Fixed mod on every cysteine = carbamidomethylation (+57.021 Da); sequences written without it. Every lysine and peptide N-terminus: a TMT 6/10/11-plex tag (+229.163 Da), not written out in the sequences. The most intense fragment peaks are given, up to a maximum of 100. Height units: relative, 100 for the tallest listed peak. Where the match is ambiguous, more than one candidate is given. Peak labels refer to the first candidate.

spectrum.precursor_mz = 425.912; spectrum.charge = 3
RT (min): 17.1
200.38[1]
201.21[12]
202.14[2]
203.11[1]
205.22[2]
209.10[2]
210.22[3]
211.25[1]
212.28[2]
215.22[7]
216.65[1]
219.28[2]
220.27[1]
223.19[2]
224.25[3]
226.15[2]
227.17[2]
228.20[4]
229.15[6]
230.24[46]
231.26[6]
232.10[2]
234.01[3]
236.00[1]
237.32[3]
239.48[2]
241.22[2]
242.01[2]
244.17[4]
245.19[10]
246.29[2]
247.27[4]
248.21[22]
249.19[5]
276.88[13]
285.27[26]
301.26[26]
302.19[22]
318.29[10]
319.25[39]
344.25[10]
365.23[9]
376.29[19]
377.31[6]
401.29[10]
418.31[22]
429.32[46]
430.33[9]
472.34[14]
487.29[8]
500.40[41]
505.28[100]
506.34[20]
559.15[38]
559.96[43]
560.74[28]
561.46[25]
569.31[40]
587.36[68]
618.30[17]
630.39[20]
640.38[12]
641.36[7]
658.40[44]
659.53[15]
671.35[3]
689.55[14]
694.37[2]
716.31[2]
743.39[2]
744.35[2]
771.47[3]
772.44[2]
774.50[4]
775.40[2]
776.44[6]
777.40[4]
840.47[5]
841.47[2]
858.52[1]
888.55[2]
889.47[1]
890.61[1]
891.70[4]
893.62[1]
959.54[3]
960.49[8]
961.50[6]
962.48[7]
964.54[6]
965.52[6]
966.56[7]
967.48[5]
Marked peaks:
319.25 → y_3 +GSR
418.31 → y_4 +V
505.28 → y_5 +S
618.30 → y_6 +I
689.55 → y_7 +A
776.44 → y_8 +S
429.32 → b_2 +AQ
500.40 → b_3 +A
587.36 → b_4 +S
658.40 → b_5 +A
771.47 → b_6 +I
858.52 → b_7 +S
245.19 → y_2-NH3
487.29 → y_5-H2O
569.31 → b_4-H2O
640.38 → b_5-H2O
472.34 → a_3
301.26 → b_1 or y_3-H2O
401.29 → a_2 or y_4-NH3
430.33 → b_2 isotope
506.34 → y_5 isotope
659.53 → b_5 isotope
772.44 → b_6 isotope
777.40 → y_8 isotope
Candidates, best first:
  AQASAISVGSR, probability 99%
Elemental formula: C50[13C]4H95N16[15N]O18
Matched intensity: 52%
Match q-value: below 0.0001
Observed mass: 1274.714 Da

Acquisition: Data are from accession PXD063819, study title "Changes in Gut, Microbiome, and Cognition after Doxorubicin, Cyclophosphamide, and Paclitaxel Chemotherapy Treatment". The biological source of the sample is Mus musculus. Protease for the digest: trypsin. Data acquired on Orbitrap Eclipse. MS2 resolution: low (0.5 m/z tolerance).